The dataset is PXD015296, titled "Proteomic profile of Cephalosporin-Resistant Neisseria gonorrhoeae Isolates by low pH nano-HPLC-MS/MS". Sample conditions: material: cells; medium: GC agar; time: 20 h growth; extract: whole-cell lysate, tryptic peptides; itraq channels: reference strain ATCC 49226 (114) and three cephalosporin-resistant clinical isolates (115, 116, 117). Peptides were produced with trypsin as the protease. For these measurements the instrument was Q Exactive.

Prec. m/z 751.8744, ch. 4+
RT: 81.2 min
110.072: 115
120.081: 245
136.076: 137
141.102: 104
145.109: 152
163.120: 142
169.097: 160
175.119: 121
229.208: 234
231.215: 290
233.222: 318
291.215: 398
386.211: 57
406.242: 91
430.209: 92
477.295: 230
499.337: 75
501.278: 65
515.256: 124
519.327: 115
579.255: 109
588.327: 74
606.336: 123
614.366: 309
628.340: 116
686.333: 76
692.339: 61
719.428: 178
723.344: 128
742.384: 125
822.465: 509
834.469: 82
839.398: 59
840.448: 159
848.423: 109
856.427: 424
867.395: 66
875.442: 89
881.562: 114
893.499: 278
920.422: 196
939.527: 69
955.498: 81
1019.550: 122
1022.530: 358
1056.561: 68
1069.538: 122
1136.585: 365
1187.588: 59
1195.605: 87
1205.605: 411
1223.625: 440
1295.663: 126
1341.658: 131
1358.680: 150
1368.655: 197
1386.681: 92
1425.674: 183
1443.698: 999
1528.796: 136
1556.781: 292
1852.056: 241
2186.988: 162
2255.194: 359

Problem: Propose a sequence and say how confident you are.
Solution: [+144.1021]-QLLDHAAENSYGLPAFNVNNLEQM[+15.9949]R, secure

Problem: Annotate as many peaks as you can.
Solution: H immonium (110.072) | F immonium (120.081) | Y immonium (136.076) | internal-PA-CO (141.102) | intact tag (145.109) | internal-PA (169.097) | y1 (175.119) | internal-PAFN (430.209) | b3 (499.337) | y4-CH4SO (515.256) | y4 (579.255) | b4 (614.366) | y5-CH4SO (628.340) | y5 (692.339) | y6-CH4SO (742.384) | b6 (822.465) | y7-CH4SO (856.427) | b7 (893.499) | y7 (920.422) | y8-CH4SO (955.498) | b8 (1022.530) | y9-CH4SO (1069.538) | b9 (1136.585) | b10-H2O (1205.605) | b10 (1223.625) | a11 (1358.680) | b11-H2O (1368.655) | b11 (1386.681) | b12-H2O (1425.674) | b12 (1443.698) | a13 (1528.796) | b13 (1556.781)